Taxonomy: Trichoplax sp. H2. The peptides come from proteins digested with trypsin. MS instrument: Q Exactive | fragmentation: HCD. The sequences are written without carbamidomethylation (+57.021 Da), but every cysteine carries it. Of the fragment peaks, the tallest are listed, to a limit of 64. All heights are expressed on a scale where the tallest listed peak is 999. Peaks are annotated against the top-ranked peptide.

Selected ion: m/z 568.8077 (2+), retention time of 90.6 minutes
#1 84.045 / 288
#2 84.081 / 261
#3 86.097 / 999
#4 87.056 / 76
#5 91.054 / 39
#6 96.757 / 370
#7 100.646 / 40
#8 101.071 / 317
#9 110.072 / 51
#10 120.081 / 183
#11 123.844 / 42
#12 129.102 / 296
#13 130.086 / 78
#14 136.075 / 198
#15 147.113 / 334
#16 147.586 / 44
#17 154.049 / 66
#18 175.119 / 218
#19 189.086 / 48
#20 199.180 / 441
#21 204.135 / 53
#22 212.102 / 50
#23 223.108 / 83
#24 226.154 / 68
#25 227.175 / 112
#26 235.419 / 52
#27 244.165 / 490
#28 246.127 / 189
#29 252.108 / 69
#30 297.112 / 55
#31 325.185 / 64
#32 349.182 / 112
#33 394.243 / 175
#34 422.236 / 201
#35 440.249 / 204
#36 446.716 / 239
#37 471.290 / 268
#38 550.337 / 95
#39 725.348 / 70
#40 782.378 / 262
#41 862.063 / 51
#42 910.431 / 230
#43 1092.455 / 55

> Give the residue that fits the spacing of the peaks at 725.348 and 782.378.
The spacing comes out at 57.030. That corresponds to glycine (G), residue mass 57.021.

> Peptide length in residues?
Residue count: 10.

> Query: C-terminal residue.
R = arginine.

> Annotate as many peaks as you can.
175.12: y1 +R, 349.18: y3 +SS, 725.35: y6 +TFQ, 782.38: y7 +G, 910.43: y8 +Q, 227.18: b2 +LI, 446.72: y8-H2O++, 394.24: b4-H2O, 199.18: a2, 84.05: imm(Q-NH3), 86.10: imm(L/I), 101.07: imm(Q), 120.08: imm(F)

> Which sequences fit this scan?
  LIQGTFQSSR (99%)

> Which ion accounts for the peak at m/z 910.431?
At m/z 910.431 the ion is y8, which denotes the last 8 residues (QGTFQSSR), charge 1+.

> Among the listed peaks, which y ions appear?
y1, y3, y6, y7 and y8.